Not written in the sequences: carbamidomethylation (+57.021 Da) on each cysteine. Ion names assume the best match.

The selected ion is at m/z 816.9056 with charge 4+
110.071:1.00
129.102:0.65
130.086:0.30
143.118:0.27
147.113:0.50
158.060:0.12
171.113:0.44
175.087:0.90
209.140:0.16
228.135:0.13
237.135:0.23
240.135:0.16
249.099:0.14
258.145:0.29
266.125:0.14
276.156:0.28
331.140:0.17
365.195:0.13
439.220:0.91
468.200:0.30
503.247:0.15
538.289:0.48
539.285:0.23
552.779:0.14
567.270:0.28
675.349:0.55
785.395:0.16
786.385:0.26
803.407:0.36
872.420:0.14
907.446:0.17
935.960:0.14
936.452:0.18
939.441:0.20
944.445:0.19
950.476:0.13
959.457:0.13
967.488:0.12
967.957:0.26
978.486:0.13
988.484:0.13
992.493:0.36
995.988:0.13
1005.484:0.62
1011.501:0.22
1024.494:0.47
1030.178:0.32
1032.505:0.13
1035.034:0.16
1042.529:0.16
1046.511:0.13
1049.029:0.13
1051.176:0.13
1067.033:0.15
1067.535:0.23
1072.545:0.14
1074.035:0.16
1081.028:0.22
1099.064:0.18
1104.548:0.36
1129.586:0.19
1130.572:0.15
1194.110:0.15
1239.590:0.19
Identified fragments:
147.11: y1
276.16: y2
439.22: y3
538.29: y4
675.35: y5
803.41: y6
1005.48: y7
503.25: y7++
1104.55: y8
552.78: y8++
1051.18: y27+++
171.11: b2
228.14: b3
944.45: b10
995.99: b18++
1024.49: b19++
1081.03: b20++
1130.57: b21++
129.10: y1-H2O
130.09: y1-NH3
258.15: y2-H2O
785.40: y6-H2O
786.39: y6-NH3
143.12: a2
209.14: internal-HV-CO
237.14: internal-HV
266.13: internal-QH
331.14: internal-W[Oxidation]Q
365.20: internal-QHV
468.20: internal-W[Oxidation]QH
567.27: internal-VW[Oxidation]QH
110.07: imm H
Best hit: LGGGSEDAKEIM[Oxidation]QHRFFAGIVW[Oxidation]QHVYEK [fairly confident, 85%]
Elemental formula: C147H218N40O43S; Calculated mass: 3263.5822 Da; Precursor error: +3.4 ppm; Explained intensity: 63%; Source protein: RAC-alpha serine/threonine-protein kinase (AKT1, P31749); Position in protein: 392-419; Taxon: Homo sapiens; Order not shown by the fragments: G4-E10, I11-A18

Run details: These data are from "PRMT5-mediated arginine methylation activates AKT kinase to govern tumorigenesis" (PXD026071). Material from Homo sapiens was analysed. Sample details: strain: HEK293T; material: cells; genotype: HA-AKT1 overexpression; time: 48 h post transfection; extract: HA immunoprecipitation, AKT1 gel band. Protease: trypsin. Acquisition: HCD on Orbitrap Fusion Lumos.